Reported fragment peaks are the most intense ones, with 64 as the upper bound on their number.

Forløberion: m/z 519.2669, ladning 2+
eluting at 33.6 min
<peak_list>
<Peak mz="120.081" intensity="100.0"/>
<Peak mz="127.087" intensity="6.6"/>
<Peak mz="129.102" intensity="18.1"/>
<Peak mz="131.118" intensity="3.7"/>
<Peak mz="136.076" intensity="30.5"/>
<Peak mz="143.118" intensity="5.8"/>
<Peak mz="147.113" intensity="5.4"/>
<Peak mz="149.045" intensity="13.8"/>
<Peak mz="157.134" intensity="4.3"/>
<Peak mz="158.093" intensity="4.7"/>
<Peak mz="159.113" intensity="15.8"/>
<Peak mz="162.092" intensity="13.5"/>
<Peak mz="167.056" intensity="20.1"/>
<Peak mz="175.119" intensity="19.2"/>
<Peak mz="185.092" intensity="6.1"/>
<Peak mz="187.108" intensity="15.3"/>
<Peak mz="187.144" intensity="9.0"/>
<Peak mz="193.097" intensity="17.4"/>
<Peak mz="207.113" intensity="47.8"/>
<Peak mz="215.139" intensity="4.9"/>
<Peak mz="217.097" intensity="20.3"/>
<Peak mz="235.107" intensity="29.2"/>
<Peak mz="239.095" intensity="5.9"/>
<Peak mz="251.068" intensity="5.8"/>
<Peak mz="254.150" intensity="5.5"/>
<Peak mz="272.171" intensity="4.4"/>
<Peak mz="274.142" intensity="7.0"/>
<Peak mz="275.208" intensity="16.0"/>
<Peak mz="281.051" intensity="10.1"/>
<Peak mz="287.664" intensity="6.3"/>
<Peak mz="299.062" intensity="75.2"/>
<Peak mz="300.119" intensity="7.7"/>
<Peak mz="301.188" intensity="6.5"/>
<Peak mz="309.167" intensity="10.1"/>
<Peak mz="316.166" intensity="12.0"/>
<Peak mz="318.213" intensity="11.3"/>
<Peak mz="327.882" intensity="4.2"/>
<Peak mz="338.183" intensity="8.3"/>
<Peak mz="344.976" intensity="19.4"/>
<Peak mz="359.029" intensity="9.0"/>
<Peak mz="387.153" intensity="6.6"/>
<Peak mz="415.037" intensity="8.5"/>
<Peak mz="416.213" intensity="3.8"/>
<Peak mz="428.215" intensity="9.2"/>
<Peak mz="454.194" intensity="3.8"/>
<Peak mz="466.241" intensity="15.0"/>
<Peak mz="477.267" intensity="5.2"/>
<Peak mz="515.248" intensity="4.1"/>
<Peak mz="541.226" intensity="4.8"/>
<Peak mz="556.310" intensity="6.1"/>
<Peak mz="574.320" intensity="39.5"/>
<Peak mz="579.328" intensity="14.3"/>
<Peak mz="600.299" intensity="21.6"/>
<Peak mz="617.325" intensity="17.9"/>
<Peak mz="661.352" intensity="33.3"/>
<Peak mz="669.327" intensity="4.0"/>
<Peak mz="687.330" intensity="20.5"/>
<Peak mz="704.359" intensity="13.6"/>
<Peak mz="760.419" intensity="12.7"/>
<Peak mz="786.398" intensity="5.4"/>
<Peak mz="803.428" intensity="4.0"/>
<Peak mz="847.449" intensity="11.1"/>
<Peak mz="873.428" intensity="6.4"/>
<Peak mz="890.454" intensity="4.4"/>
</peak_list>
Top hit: FSVSPSDK[+43.0058]K
Assignment confidence: 0.75
Assignments:
y1: 147.11
y2: 318.21
y5: 617.33
y5²⁺: 309.17
y6: 704.36
y7: 803.43
y8: 890.45
b2: 235.11
y1-H2O: 129.10
y2-NH3: 301.19
y3-NH3: 416.21
y5-NH3: 600.30
y6-NH3: 687.33
y7-NH3: 786.40
y8-NH3: 873.43
b2-H2O: 217.10
b3-H2O: 316.17
a2: 207.11
int(SVS): 274.14
int(PSD): 300.12
int(SPSD): 387.15
Imm-F: 120.08

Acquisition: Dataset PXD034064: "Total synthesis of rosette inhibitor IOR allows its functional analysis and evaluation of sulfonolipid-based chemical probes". The study examines the function and protein binding partners of the bacterial sulfonolipid IOR-1A, an inhibitor of rosette formation in the choanoflagellate Salpingoeca rosetta. Synthetic photoaffinity IOR probes were applied to live cells or lysates of S. rosetta and of the bacteria Algoriphagus machipongonensis and Echinicola pacifica. After UV crosslinking, probe-bound proteins were enriched and identified by chemical proteomics. The protease used was trypsin.